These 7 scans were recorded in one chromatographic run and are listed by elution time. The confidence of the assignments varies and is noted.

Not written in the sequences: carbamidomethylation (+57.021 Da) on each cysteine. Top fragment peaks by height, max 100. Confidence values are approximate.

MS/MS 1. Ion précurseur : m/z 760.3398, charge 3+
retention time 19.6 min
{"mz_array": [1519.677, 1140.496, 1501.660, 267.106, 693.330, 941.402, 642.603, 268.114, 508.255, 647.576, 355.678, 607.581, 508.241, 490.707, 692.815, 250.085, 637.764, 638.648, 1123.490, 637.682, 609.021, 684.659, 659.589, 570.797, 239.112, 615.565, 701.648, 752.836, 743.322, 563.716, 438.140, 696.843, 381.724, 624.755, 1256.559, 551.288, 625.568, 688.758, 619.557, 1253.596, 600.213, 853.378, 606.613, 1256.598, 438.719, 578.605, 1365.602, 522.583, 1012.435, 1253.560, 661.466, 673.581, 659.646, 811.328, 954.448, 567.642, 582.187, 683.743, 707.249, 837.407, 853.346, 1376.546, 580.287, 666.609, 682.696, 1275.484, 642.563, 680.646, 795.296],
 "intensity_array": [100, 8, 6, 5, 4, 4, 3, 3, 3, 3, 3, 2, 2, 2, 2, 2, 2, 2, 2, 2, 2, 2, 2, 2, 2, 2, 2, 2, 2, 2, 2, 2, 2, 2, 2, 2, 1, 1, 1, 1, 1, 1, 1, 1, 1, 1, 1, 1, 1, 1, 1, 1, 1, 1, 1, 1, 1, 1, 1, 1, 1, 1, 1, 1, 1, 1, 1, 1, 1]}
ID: not identified

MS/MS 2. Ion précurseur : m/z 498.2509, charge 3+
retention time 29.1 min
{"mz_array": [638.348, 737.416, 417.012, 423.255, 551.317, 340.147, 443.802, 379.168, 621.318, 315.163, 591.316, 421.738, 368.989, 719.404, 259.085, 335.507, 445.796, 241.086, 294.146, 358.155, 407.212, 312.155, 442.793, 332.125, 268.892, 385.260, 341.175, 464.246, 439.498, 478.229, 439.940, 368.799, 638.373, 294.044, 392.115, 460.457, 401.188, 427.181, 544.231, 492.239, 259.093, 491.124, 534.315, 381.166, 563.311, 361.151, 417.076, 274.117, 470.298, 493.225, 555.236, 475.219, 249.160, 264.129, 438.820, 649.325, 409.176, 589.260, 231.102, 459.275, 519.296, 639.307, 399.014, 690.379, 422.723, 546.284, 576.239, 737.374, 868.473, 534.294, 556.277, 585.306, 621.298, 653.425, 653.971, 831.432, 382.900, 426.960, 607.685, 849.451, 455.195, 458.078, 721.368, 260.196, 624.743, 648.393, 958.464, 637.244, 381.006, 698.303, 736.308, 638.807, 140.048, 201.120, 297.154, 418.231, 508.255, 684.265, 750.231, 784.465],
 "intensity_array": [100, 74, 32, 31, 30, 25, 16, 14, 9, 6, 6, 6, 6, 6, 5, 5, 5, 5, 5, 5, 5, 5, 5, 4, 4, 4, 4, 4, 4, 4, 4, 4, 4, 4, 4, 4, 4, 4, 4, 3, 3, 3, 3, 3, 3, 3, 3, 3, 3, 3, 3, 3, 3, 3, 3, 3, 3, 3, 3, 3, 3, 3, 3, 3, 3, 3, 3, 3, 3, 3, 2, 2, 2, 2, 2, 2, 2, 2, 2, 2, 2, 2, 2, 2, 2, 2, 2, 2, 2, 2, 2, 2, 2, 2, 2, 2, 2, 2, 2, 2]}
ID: no confident match

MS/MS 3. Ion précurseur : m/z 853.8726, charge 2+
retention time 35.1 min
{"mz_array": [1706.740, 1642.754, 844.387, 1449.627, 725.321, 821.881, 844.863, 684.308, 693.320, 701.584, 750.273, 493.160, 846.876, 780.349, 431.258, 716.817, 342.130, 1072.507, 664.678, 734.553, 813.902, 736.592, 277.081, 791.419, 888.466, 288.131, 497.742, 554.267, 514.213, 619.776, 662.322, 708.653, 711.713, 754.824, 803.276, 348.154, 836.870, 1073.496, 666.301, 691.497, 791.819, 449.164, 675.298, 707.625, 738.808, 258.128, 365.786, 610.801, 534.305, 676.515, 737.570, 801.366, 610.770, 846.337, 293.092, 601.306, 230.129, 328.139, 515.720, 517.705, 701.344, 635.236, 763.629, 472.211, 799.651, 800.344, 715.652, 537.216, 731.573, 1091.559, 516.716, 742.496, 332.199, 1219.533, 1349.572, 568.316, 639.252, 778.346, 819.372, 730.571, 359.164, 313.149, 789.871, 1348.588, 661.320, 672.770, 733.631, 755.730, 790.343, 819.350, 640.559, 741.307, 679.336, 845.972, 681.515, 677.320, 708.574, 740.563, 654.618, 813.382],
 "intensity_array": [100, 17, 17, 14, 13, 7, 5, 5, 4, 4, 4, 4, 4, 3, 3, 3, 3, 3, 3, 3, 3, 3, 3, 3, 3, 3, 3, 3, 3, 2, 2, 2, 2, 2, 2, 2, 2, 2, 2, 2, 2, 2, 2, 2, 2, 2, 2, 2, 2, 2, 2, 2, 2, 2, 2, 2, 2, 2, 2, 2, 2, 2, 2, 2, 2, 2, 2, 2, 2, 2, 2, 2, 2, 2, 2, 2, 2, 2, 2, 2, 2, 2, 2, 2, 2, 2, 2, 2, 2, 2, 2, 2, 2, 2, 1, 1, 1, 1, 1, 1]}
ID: AWTEM[+15.9949]DIM[+15.9949]EHVGQK - 0.99
Mass error: -7.8 ppm
Share of listed intensity explained: 49%
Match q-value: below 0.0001
Residues whose order the peaks leave open: A1-W2, M8-E9, G12-K14
Marked peaks:
a(2): 230.13
b(2): 258.13
y(3): 332.20
y(4): 431.26
y(5): 568.32
y(12)-CH4SO^2: 693.32
y(12)-NH3^2: 716.82
y(12)^2: 725.32
b(6): 750.27
precursor-CH4SO^2: 821.88
y(7): 844.39
precursor-H2O^2: 844.86
y(9): 1072.51
y(10): 1219.53
y(11): 1348.59
y(12): 1449.63
precursor: 1706.74

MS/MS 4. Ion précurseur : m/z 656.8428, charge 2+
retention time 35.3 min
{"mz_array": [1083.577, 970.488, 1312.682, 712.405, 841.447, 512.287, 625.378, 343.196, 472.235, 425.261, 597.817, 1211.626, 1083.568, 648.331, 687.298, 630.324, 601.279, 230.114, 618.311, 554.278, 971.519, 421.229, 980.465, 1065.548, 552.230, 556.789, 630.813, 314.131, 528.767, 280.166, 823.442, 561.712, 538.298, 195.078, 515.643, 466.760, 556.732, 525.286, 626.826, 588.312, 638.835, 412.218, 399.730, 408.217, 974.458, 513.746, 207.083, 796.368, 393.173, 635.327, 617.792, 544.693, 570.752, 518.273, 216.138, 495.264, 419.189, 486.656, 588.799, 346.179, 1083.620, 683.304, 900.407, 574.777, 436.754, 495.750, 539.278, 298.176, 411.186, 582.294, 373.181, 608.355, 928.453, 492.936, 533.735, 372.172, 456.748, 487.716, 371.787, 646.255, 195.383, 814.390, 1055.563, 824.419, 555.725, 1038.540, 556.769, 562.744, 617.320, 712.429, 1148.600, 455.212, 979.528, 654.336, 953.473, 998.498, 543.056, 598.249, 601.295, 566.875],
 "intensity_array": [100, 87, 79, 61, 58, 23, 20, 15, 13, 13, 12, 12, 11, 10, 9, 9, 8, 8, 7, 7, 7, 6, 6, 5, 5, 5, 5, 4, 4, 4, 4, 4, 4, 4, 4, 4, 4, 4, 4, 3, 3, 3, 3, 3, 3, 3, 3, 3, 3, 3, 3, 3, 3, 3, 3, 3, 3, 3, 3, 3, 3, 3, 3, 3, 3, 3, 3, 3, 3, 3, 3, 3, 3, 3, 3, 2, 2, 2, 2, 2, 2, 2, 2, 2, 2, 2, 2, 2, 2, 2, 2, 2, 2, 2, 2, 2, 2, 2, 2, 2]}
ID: TQLEESISHLR - 0.99
Mass error: -5.5 ppm
Share of listed intensity explained: 68%
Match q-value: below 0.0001
Residues whose order the peaks leave open: H9-R11
Marked peaks:
b(2): 230.11
b(3): 343.20
internal LEE: 372.17
y(7)-H2O^2: 412.22
y(7)^2: 421.23
y(3): 425.26
b(4)-NH3: 455.21
b(4): 472.24
y(4)-NH3: 495.26
y(4): 512.29
y(10)-NH3^2: 597.82
b(5): 601.28
y(5)-NH3: 608.36
y(5): 625.38
precursor-NH3^2: 648.33
y(6): 712.41
y(7)-H2O: 823.44
y(7)-NH3: 824.42
y(7): 841.45
y(8)-NH3: 953.47
y(8): 970.49
y(9)-H2O: 1065.55
y(9): 1083.58
y(10): 1211.63
precursor: 1312.68

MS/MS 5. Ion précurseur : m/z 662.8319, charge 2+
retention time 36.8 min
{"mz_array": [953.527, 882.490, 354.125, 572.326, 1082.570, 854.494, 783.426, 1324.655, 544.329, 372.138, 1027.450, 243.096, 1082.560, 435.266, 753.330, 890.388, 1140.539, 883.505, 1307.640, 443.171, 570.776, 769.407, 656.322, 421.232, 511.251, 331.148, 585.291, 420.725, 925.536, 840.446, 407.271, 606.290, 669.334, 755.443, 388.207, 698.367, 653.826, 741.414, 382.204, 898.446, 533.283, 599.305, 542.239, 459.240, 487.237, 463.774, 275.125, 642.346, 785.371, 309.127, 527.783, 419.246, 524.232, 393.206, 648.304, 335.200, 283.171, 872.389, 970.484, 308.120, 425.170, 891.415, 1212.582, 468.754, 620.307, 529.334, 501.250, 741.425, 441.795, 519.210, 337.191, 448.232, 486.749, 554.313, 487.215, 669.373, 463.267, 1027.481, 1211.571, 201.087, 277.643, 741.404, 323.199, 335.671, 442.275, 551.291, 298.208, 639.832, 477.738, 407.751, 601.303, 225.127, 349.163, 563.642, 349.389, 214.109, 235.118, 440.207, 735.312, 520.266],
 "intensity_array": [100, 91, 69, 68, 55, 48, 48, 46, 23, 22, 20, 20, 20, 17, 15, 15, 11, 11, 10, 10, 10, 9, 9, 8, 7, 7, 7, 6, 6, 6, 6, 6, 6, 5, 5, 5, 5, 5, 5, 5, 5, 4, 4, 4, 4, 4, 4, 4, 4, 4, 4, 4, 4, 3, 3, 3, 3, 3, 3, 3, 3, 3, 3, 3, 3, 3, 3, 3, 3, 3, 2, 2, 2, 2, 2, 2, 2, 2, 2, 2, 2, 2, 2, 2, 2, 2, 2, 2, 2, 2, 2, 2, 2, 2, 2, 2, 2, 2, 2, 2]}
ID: no peptide assigned

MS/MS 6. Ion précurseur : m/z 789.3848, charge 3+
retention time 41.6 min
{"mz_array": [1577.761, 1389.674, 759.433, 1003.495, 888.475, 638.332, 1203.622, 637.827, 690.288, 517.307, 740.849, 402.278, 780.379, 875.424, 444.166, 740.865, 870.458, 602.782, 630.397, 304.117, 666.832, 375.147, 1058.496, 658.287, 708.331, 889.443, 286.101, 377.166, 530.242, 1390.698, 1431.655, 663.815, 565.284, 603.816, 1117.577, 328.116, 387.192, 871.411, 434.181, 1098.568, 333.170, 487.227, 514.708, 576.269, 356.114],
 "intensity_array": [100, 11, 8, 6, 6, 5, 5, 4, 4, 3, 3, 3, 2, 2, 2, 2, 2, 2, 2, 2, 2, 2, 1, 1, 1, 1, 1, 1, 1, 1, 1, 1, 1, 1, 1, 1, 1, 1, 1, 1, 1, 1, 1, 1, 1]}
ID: no reliable match
A peptide near this m/z would explain some peaks: STDASLDEELDRVK (2+, m/z 789.38): b(3) 304.12, y(4) 517.31, y(5) 630.40, y(6) 759.43, y(7) 888.48, y(10) 1203.62, b(13) 1431.66

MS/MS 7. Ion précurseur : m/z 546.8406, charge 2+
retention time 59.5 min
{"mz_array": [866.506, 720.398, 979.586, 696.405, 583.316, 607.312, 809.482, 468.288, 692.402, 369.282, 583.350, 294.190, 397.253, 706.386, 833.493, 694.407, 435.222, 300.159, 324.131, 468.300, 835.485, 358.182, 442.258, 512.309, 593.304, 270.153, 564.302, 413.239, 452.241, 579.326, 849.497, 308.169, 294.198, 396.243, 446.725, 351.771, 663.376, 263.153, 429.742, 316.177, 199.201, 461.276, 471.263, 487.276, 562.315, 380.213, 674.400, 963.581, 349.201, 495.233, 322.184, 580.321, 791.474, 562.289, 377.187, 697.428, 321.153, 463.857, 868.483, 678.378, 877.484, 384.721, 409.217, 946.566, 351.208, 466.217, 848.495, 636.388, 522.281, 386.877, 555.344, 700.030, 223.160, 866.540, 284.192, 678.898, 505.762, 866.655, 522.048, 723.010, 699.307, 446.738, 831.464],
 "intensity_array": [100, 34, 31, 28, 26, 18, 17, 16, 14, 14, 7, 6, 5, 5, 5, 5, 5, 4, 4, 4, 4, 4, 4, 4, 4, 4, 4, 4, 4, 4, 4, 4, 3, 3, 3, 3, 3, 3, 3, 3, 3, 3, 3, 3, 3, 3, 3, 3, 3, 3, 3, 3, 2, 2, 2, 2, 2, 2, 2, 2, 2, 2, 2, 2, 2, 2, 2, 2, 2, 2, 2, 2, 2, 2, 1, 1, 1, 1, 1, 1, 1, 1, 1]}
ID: ILGLLDAHLK - 0.99
Mass error: -3.3 ppm
Share of listed intensity explained: 48%
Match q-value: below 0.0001
Residues whose order the peaks leave open: none
Marked peaks:
b(3): 284.19
internal AHL: 322.18
y(7)-H2O^2: 396.24
y(3): 397.25
internal LLDA: 413.24
y(4): 468.29
y(5): 583.32
y(6): 696.41
y(7)-H2O: 791.47
y(7): 809.48
b(8): 833.49
y(8)-H2O: 848.50
y(8): 866.51
b(9): 946.57
y(9): 979.59

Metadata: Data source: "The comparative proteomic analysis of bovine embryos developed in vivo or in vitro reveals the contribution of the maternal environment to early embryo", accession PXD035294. The biological material was derived from Bos taurus. The study compares the proteome of bovine embryos developed in vivo (recovered from superovulated, inseminated donors) with embryos produced in vitro, to assess the maternal contribution to early development. Pools of 4 grade-1 embryos at five stages (4-6 cell, 8-12 cell, morula, compact morula, blastocyst) were analysed by label-free quantitative nanoLC-MS/MS, with 3-4 pools per origin and stage. The sample: material: pool of 4 embryos; time: 8-12 cell stage. The peptides result from digestion with trypsin. Data acquired on timsTOF.